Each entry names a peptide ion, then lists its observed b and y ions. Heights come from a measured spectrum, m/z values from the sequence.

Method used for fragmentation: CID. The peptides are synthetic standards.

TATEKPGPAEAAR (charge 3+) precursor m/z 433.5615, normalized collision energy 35
  x=159.100 h=1 ion=y3++
  x=173.092 h=17 ion=b2
  x=175.119 h=1 ion=y1
  x=223.622 h=1 ion=y4++
  x=246.156 h=1 ion=y2
  x=259.140 h=1 ion=y5++
  x=274.140 h=2 ion=b3
  x=307.666 h=1 ion=y6++
  x=317.193 h=2 ion=y3
  x=336.177 h=1 ion=y7++
  x=343.179 h=1 ion=b7++
  x=384.704 h=3 ion=y8++
  x=391.706 h=1 ion=b8++
  x=403.182 h=1 ion=b4
  x=446.236 h=2 ion=y4
  x=448.751 h=7 ion=y9++
  x=491.746 h=1 ion=b10++
  x=513.272 h=16 ion=y10++
  x=517.273 h=1 ion=y5
  x=527.264 h=1 ion=b11++
  x=531.277 h=1 ion=b5
  x=563.796 h=100 ion=y11++
  x=599.315 h=4 ion=y12++
  x=614.326 h=1 ion=y6
  x=628.330 h=1 ion=b6
  x=671.347 h=1 ion=y7
  x=685.352 h=1 ion=b7
  x=768.400 h=1 ion=y8
  x=896.495 h=1 ion=y9

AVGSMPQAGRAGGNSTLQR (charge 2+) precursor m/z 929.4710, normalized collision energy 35
  x=303.178 h=6 ion=y2
  x=315.166 h=7 ion=b4
  x=416.262 h=11 ion=y3
  x=446.207 h=6 ion=b5
  x=452.236 h=1 ion=y9++
  x=478.243 h=2 ion=b10++
  x=513.761 h=2 ion=b11++
  x=517.309 h=16 ion=y4
  x=530.286 h=4 ion=y10++
  x=542.272 h=6 ion=b12++
  x=543.260 h=1 ion=b6
  x=558.797 h=7 ion=y11++
  x=594.316 h=11 ion=y12++
  x=604.341 h=16 ion=y5
  x=658.345 h=4 ion=y13++
  x=671.318 h=5 ion=b7
  x=671.320 h=5 ion=b15++
  x=706.871 h=44 ion=y14++
  x=718.384 h=11 ion=y6
  x=742.355 h=5 ion=b8
  x=772.392 h=36 ion=y15++
  x=775.406 h=18 ion=y7
  x=778.386 h=4 ion=b17++
  x=799.377 h=10 ion=b9
  x=815.908 h=17 ion=y16++
  x=832.427 h=57 ion=y8
  x=842.415 h=3 ion=b18++
  x=844.418 h=27 ion=y17++
  x=903.464 h=100 ion=y9
  x=955.478 h=32 ion=b10
  x=1026.515 h=14 ion=b11
  x=1059.565 h=3 ion=y10
  x=1083.536 h=13 ion=b12
  x=1116.587 h=4 ion=y11
  x=1140.558 h=8 ion=b13
  x=1187.624 h=4 ion=y12
  x=1254.601 h=15 ion=b14
  x=1315.682 h=3 ion=y13
  x=1341.633 h=6 ion=b15
  x=1412.735 h=6 ion=y14
  x=1442.681 h=7 ion=b16
  x=1555.765 h=21 ion=b17
  x=1683.823 h=45 ion=b18
  x=1687.829 h=1 ion=y17

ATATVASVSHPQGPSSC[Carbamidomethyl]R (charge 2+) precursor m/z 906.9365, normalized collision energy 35
  x=335.150 h=1 ion=y2
  x=345.177 h=1 ion=b4
  x=422.182 h=1 ion=y3
  x=444.245 h=1 ion=b5
  x=463.241 h=1 ion=b10++
  x=509.214 h=1 ion=y4
  x=513.233 h=3 ion=y9++
  x=515.282 h=1 ion=b6
  x=556.749 h=1 ion=y10++
  x=602.314 h=1 ion=b7
  x=604.307 h=1 ion=b13++
  x=606.266 h=6 ion=y5
  x=606.283 h=6 ion=y11++
  x=649.799 h=6 ion=y12++
  x=663.288 h=12 ion=y6
  x=685.318 h=6 ion=y13++
  x=696.349 h=1 ion=b15++
  x=701.383 h=1 ion=b8
  x=734.852 h=4 ion=y14++
  x=785.376 h=5 ion=y15++
  x=788.415 h=2 ion=b9
  x=791.346 h=4 ion=y7
  x=820.894 h=5 ion=y16++
  x=871.418 h=6 ion=y17++
  x=888.399 h=100 ion=y8
  x=925.474 h=10 ion=b10
  x=1022.527 h=1 ion=b11
  x=1025.458 h=28 ion=y9
  x=1112.490 h=44 ion=y10
  x=1150.585 h=8 ion=b12
  x=1207.607 h=5 ion=b13
  x=1211.559 h=10 ion=y11
  x=1298.591 h=17 ion=y12
  x=1304.659 h=1 ion=b14
  x=1369.628 h=17 ion=y13
  x=1391.691 h=1 ion=b15
  x=1468.696 h=2 ion=y14
  x=1478.723 h=1 ion=b16
  x=1569.744 h=1 ion=y15
  x=1638.754 h=2 ion=b17
  x=1640.781 h=1 ion=y16

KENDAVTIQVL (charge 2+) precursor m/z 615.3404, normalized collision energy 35
  x=231.170 h=8 ion=y2
  x=258.145 h=1 ion=b2
  x=329.164 h=1 ion=b6++
  x=359.229 h=15 ion=y3
  x=372.188 h=1 ion=b3
  x=379.688 h=1 ion=b7++
  x=436.230 h=2 ion=b8++
  x=472.313 h=6 ion=y4
  x=487.215 h=1 ion=b4
  x=500.259 h=20 ion=b9++
  x=549.793 h=100 ion=b10++
  x=558.252 h=10 ion=b5
  x=573.361 h=37 ion=y5
  x=657.320 h=60 ion=b6
  x=672.429 h=5 ion=y6
  x=743.466 h=1 ion=y7
  x=758.368 h=9 ion=b7
  x=858.493 h=1 ion=y8
  x=871.452 h=32 ion=b8
  x=972.536 h=1 ion=y9
  x=999.511 h=32 ion=b9
  x=1098.579 h=4 ion=b10

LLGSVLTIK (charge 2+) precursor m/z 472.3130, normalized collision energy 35
  x=147.113 h=1 ion=y1
  x=227.175 h=26 ion=b2
  x=260.197 h=1 ion=y2
  x=284.197 h=1 ion=b3
  x=330.718 h=1 ion=y6++
  x=359.229 h=1 ion=y7++
  x=361.245 h=3 ion=y3
  x=371.229 h=1 ion=b4
  x=415.771 h=2 ion=y8++
  x=573.397 h=3 ion=y5
  x=583.381 h=1 ion=b6
  x=660.429 h=3 ion=y6
  x=684.429 h=1 ion=b7
  x=717.451 h=100 ion=y7
  x=797.513 h=1 ion=b8
  x=830.535 h=4 ion=y8

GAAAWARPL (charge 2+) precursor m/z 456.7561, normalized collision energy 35
  x=129.066 h=1 ion=b2
  x=132.102 h=1 ion=y1
  x=200.103 h=21 ion=b3
  x=229.155 h=90 ion=y2
  x=271.140 h=47 ion=b4
  x=321.690 h=5 ion=y5++
  x=357.208 h=5 ion=y6++
  x=385.256 h=37 ion=y3
  x=391.209 h=11 ion=b8++
  x=392.727 h=28 ion=y7++
  x=428.245 h=5 ion=y8++
  x=457.219 h=1 ion=b5
  x=528.257 h=30 ion=b6
  x=642.372 h=98 ion=y5
  x=684.358 h=100 ion=b7
  x=713.409 h=15 ion=y6
  x=781.410 h=2 ion=b8
  x=784.446 h=4 ion=y7
  x=855.484 h=1 ion=y8

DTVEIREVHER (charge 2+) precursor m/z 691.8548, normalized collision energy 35
  x=217.082 h=1 ion=b2
  x=304.162 h=4 ion=y2
  x=316.150 h=1 ion=b3
  x=335.169 h=1 ion=y5++
  x=413.220 h=1 ion=y6++
  x=422.214 h=1 ion=b7++
  x=441.220 h=6 ion=y3
  x=445.193 h=2 ion=b4
  x=469.762 h=37 ion=y7++
  x=471.748 h=1 ion=b8++
  x=534.283 h=1 ion=y8++
  x=540.278 h=12 ion=b9++
  x=540.289 h=12 ion=y4
  x=558.277 h=1 ion=b5
  x=634.341 h=100 ion=y10++
  x=669.331 h=17 ion=y5
  x=714.378 h=2 ion=b6
  x=825.433 h=1 ion=y6
  x=843.421 h=8 ion=b7
  x=942.489 h=5 ion=b8
  x=1067.559 h=1 ion=y8
  x=1079.548 h=5 ion=b9
  x=1166.628 h=1 ion=y9
  x=1208.591 h=11 ion=b10

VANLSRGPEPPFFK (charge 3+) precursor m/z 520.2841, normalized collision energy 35
  x=147.113 h=1 ion=y1
  x=171.113 h=5 ion=b2
  x=221.128 h=1 ion=y3++
  x=285.156 h=3 ion=b3
  x=294.181 h=1 ion=y2
  x=318.181 h=2 ion=y5++
  x=321.190 h=1 ion=b6++
  x=349.701 h=1 ion=b7++
  x=398.227 h=3 ion=b8++
  x=398.240 h=3 ion=b4
  x=431.229 h=2 ion=y7++
  x=441.250 h=1 ion=y3
  x=459.740 h=1 ion=y8++
  x=462.749 h=4 ion=b9++
  x=485.272 h=1 ion=b5
  x=511.275 h=7 ion=b10++
  x=537.790 h=4 ion=y9++
  x=538.302 h=4 ion=y4
  x=559.801 h=1 ion=b11++
  x=581.306 h=15 ion=y10++
  x=633.336 h=3 ion=b12++
  x=635.355 h=5 ion=y5
  x=637.848 h=8 ion=y11++
  x=641.373 h=2 ion=b6
  x=694.870 h=100 ion=y12++
  x=698.394 h=1 ion=b7
  x=706.870 h=2 ion=b13++
  x=730.388 h=21 ion=y13++
  x=764.398 h=1 ion=y6
  x=795.447 h=1 ion=b8
  x=861.451 h=1 ion=y7
  x=918.472 h=1 ion=y8
  x=924.490 h=1 ion=b9
  x=1021.543 h=1 ion=b10
  x=1161.605 h=1 ion=y10
  x=1265.664 h=1 ion=b12

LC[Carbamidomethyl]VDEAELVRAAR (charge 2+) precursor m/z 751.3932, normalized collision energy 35
  x=246.156 h=2 ion=y2
  x=274.122 h=6 ion=b2
  x=317.193 h=7 ion=y3
  x=343.227 h=7 ion=y6++
  x=373.190 h=2 ion=b3
  x=407.748 h=1 ion=y7++
  x=443.267 h=18 ion=y8++
  x=473.294 h=3 ion=y4
  x=488.217 h=2 ion=b4
  x=507.788 h=100 ion=y9++
  x=565.302 h=6 ion=y10++
  x=572.363 h=4 ion=y5
  x=593.300 h=1 ion=b10++
  x=614.836 h=10 ion=y11++
  x=617.260 h=1 ion=b5
  x=628.819 h=1 ion=b11++
  x=664.337 h=1 ion=b12++
  x=685.447 h=16 ion=y6
  x=688.297 h=2 ion=b6
  x=694.851 h=8 ion=y12++
  x=814.489 h=3 ion=y7
  x=817.340 h=2 ion=b7
  x=885.526 h=8 ion=y8
  x=930.424 h=1 ion=b8
  x=1014.569 h=3 ion=y9
  x=1029.492 h=1 ion=b9
  x=1129.596 h=2 ion=y10
  x=1185.593 h=5 ion=b10
  x=1228.664 h=2 ion=y11
  x=1256.630 h=2 ion=b11
  x=1327.667 h=15 ion=b12

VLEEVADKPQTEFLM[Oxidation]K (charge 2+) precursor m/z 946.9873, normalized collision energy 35
  x=294.148 h=6 ion=y2
  x=342.202 h=4 ion=b3
  x=407.232 h=6 ion=y3
  x=471.245 h=20 ion=b4
  x=491.266 h=5 ion=b9++
  x=505.255 h=1 ion=y8++
  x=554.301 h=16 ion=y4
  x=555.295 h=6 ion=b10++
  x=569.302 h=3 ion=y9++
  x=570.313 h=21 ion=b5
  x=605.819 h=1 ion=b11++
  x=626.816 h=1 ion=y10++
  x=641.350 h=16 ion=b6
  x=662.334 h=5 ion=y11++
  x=670.341 h=4 ion=b12++
  x=683.343 h=6 ion=y5
  x=711.869 h=10 ion=y12++
  x=756.377 h=44 ion=b7
  x=776.390 h=16 ion=y13++
  x=784.391 h=8 ion=y6
  x=800.417 h=7 ion=b14++
  x=840.911 h=18 ion=y14++
  x=884.472 h=17 ion=b8
  x=912.450 h=2 ion=y7
  x=981.525 h=1 ion=b9
  x=1009.502 h=100 ion=y8
  x=1109.584 h=8 ion=b10
  x=1137.597 h=58 ion=y9
  x=1210.631 h=3 ion=b11
  x=1252.624 h=25 ion=y10
  x=1323.661 h=37 ion=y11
  x=1339.674 h=20 ion=b12
  x=1422.730 h=8 ion=y12
  x=1486.742 h=11 ion=b13
  x=1551.772 h=1 ion=y13
  x=1599.826 h=14 ion=b14
  x=1680.815 h=1 ion=y14
  x=1746.862 h=3 ion=b15

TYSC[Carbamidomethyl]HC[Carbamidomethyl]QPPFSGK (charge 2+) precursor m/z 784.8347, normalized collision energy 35
  x=265.118 h=2 ion=b2
  x=291.166 h=11 ion=y3
  x=352.150 h=3 ion=b3
  x=405.139 h=1 ion=b6++
  x=438.235 h=2 ion=y4
  x=469.168 h=1 ion=b7++
  x=512.181 h=1 ion=b4
  x=529.248 h=7 ion=y9++
  x=535.287 h=12 ion=y5
  x=566.221 h=1 ion=b9++
  x=609.263 h=8 ion=y10++
  x=632.340 h=100 ion=y6
  x=649.240 h=9 ion=b5
  x=652.779 h=50 ion=y11++
  x=683.271 h=2 ion=b11++
  x=734.311 h=8 ion=y12++
  x=760.399 h=4 ion=y7
  x=809.271 h=10 ion=b6
  x=920.429 h=21 ion=y8
  x=937.329 h=69 ion=b7
  x=1034.382 h=4 ion=b8
  x=1057.488 h=10 ion=y9
  x=1131.435 h=2 ion=b9
  x=1217.519 h=3 ion=y10
  x=1278.503 h=12 ion=b10
  x=1304.551 h=7 ion=y11
  x=1365.535 h=5 ion=b11
  x=1422.557 h=2 ion=b12

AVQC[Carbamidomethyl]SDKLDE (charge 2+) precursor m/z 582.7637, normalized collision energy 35
  x=171.113 h=2 ion=b2
  x=263.087 h=30 ion=y2
  x=299.171 h=10 ion=b3
  x=310.150 h=1 ion=y5++
  x=376.171 h=6 ion=y3
  x=395.182 h=1 ion=b7++
  x=433.682 h=1 ion=y7++
  x=451.724 h=3 ion=b8++
  x=459.202 h=6 ion=b4
  x=497.711 h=100 ion=y8++
  x=504.266 h=4 ion=y4
  x=509.237 h=89 ion=b9++
  x=546.234 h=3 ion=b5
  x=547.245 h=4 ion=y9++
  x=619.293 h=9 ion=y5
  x=661.261 h=6 ion=b6
  x=706.325 h=15 ion=y6
  x=789.356 h=14 ion=b7
  x=866.356 h=37 ion=y7
  x=902.440 h=62 ion=b8
  x=994.415 h=14 ion=y8
  x=1017.467 h=55 ion=b9
  x=1093.483 h=1 ion=y9